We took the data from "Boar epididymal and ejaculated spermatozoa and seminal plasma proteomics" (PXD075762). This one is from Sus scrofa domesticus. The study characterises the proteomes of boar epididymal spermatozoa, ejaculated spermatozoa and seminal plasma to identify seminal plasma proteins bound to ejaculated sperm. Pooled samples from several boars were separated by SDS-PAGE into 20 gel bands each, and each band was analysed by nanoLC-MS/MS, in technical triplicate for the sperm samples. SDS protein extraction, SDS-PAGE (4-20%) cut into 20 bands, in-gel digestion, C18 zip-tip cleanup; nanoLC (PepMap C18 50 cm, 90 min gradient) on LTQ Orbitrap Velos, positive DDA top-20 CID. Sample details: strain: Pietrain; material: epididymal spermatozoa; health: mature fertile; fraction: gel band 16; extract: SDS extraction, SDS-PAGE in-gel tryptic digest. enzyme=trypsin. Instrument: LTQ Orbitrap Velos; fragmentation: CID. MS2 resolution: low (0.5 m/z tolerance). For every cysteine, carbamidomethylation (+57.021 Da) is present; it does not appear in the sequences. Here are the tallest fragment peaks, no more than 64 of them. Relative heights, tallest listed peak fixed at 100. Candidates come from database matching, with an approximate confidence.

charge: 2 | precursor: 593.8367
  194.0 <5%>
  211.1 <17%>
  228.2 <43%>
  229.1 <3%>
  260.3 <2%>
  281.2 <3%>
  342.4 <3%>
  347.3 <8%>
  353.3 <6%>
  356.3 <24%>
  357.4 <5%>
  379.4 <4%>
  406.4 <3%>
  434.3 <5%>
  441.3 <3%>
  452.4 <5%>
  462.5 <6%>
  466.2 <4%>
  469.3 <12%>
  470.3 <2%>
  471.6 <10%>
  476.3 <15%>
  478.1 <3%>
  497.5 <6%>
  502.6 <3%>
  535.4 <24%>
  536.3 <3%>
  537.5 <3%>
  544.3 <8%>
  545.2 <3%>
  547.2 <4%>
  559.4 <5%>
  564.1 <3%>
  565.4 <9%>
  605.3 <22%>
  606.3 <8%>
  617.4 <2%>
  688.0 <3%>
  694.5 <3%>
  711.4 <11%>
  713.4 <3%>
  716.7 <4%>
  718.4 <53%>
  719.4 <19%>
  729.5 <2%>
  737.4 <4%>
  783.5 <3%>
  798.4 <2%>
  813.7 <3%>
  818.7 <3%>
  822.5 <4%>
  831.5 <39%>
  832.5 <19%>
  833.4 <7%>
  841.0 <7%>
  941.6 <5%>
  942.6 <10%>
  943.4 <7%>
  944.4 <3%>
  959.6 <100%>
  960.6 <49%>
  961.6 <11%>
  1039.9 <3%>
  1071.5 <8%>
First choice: VQQILEESLK
Confidence: confident
Modifications: none
Formula: C52H91N13O18
Explained intensity: 79%
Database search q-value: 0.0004
Residues the ladder does not order: L9-K10
Fragment annotation:
mz,ion
211.1,b2-17
228.2,b2
260.3,y2
347.3,y3
356.3,b3
357.4,b3 isotope
441.3,a4
452.4,b4-17
469.3,b4
470.3,b4 isotope
471.6,y8-18^2
476.3,y4
535.4,y9-18^2
544.3,y9^2
565.4,b5-17
605.3,y5
606.3,y5 isotope
711.4,b6
718.4,y6
719.4,y6 isotope
822.5,b7-18
831.5,y7
832.5,y7 isotope
941.6,y8-18
942.6,y8-17
943.4,y8-17 isotope
959.6,y8
960.6,y8 isotope